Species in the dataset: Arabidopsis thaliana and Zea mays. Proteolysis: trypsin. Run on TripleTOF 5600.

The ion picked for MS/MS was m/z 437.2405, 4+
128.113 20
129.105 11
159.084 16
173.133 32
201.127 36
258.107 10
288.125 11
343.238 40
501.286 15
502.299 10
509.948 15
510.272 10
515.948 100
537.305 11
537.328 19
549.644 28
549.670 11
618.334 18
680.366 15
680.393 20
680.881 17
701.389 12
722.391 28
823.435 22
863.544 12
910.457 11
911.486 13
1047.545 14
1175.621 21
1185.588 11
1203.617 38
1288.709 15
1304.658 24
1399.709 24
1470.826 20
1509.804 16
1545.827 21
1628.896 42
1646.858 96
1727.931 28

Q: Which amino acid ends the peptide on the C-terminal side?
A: K (lysine).

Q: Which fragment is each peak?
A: 343.238 y(3) +PVK, 537.305 y(5) +GH, 722.391 y(7) +GQ, 823.435 y(8) +T, 910.457 y(9) +S, 1047.545 y(10) +H, 1175.621 y(11) +K, 1288.709 y(12) +L, 680.366 y(13)(2+) +A, 1545.827 y(15) +GE, 515.948 y(15)(3+), 1646.858 y(16) +T, 549.644 y(16)(3+), 201.127 b(2) +VT, 129.105 y(1)-H2O, 1470.826 y(14)-H2O, 1628.896 y(16)-H2O, 173.133 a(2), 258.107 int GEA

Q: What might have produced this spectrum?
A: VTGEALKHSTGQGHPVK
Confidence in the match: 99%